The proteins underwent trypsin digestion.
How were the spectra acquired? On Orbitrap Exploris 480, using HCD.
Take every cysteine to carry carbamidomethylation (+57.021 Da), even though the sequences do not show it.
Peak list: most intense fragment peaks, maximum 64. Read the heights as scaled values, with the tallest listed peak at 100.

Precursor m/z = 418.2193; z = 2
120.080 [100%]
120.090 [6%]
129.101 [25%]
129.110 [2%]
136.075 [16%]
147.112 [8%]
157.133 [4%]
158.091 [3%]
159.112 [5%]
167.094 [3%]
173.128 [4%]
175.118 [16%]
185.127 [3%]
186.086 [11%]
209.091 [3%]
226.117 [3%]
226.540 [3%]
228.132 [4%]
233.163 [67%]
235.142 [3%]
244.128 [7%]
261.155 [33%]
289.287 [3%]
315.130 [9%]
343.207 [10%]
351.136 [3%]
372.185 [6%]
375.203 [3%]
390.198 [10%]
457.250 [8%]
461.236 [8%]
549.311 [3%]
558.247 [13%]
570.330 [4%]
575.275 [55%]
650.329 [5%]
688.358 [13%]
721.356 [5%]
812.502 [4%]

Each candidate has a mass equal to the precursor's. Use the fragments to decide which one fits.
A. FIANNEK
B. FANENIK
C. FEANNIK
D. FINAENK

The peptide is FINAENK (D).

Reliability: 0.99
Marked peaks: {"120.080": "imm(F)", "129.101": "y1-H2O", "147.112": "y1", "158.091": "int. NA-CO", "186.086": "int. NA", "228.132": "int. IN", "233.163": "a2", "244.128": "y2-NH3", "261.155": "b2", "315.130": "int. NAE", "372.185": "y3-H2O", "375.203": "b3", "390.198": "y3", "461.236": "y4", "558.247": "b5-NH3", "575.275": "b5", "688.358": "y6"}